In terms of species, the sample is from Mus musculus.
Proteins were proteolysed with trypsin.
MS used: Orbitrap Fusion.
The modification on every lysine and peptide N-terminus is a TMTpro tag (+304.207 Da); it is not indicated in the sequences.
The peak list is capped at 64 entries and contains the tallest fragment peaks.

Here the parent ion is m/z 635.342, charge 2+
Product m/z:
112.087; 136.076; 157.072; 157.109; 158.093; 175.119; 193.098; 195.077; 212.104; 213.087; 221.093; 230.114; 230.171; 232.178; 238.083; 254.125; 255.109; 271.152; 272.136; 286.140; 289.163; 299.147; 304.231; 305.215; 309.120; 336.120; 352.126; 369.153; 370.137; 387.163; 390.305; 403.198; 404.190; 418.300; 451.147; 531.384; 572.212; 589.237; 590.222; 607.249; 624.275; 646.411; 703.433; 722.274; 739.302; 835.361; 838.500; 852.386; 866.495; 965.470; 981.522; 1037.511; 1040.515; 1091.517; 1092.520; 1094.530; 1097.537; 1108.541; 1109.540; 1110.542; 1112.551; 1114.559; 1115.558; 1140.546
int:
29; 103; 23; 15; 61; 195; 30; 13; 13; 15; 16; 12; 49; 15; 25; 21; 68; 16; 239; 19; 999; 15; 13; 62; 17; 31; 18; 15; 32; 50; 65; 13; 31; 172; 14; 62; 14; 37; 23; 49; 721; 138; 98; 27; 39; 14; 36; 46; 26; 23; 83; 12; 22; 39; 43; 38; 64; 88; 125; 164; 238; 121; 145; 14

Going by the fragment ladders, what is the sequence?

Given a precursor m/z of 635.342 and a charge of 2+, the neutral mass equals 1268.669 Da.

The y series is read from the C-terminus and starts from water plus a proton (19.018):
y1 175.119: +156.101 = R
y2 289.163: +114.044 = N
y3 404.190: +115.027 = D
y5 624.275: +220.085 = possibly G + Y (order not shown)
y6 739.302: +115.027 = D
y7 852.386: +113.084 = L/I
Last y -> MH+ (whole peptide): 417.29 = L/I with the terminal +304.21

The b-ion series, read from the N-terminus, with a start of 1.007 (one proton):
b1 418.300: +417.293 = L/I with the terminal +304.21
b2 531.384: +113.084 = L/I
b3 646.411: +115.027 = D
b4 703.433: +57.022 = G
b5 866.495: +163.062 = Y
b6 981.522: +115.027 = D
What is left from the last b ion to MH+ less water: 270.14 = possibly N + R (order not shown)

The matching sequence is LLDGYDNR, which has a calculated mass of 1268.669 Da. Telling L from I takes more than these masses.

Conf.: 0.99
Assignments: 175.119 [y1], 289.163 [y2], 404.190 [y3], 624.275 [y5], 739.302 [y6], 852.386 [y7], 418.300 [b1], 531.384 [b2], 646.411 [b3], 703.433 [b4], 866.495 [b5], 981.522 [b6], 157.109 [y1-H2O], 158.093 [y1-NH3], 271.152 [y2-H2O], 272.136 [y2-NH3], 387.163 [y3-NH3], 607.249 [y5-NH3], 722.274 [y6-NH3], 835.361 [y7-NH3], 390.305 [a1], 838.500 [a5], 193.098 [int GY-CO], 221.093 [int GY], 286.140 [int LDG], 336.120 [int DGY], 451.147 [int DGYD], 112.087 [imm. R-NH3], 136.076 [imm. Y], 305.215 [tag ion]